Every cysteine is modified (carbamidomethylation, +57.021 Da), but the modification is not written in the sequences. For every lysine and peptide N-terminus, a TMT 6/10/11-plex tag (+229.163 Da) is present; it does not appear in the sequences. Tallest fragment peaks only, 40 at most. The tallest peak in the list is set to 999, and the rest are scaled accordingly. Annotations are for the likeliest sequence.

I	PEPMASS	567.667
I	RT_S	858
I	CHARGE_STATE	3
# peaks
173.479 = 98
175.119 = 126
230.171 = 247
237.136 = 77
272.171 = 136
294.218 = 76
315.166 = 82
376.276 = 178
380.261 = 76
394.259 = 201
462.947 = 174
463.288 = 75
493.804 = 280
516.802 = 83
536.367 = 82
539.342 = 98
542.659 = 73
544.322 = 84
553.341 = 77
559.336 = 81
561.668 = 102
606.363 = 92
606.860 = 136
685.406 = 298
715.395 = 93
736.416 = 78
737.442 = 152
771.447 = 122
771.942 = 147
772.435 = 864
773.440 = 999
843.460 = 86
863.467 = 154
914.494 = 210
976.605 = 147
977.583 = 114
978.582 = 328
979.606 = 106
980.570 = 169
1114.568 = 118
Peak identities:
y4	315.166
y7	715.395
y8	843.460
y9	914.494
y11	1114.568
b1++	294.218
b3++	394.259
b5++	493.804
b7-H2O++	606.860
b8-NH3++	685.406
p-H2O+++	561.668
intact tag	230.171
What it could be:
- KAEAQFPRPAAG (likely)
Neutral mass: 1699.979 Da

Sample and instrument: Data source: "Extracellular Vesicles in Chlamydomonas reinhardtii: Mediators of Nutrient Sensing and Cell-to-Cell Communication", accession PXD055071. The biological material was derived from Chlamydomonas reinhardtii. The enzyme used for digestion was trypsin. Fragmentation: HCD; instrument: Orbitrap Fusion.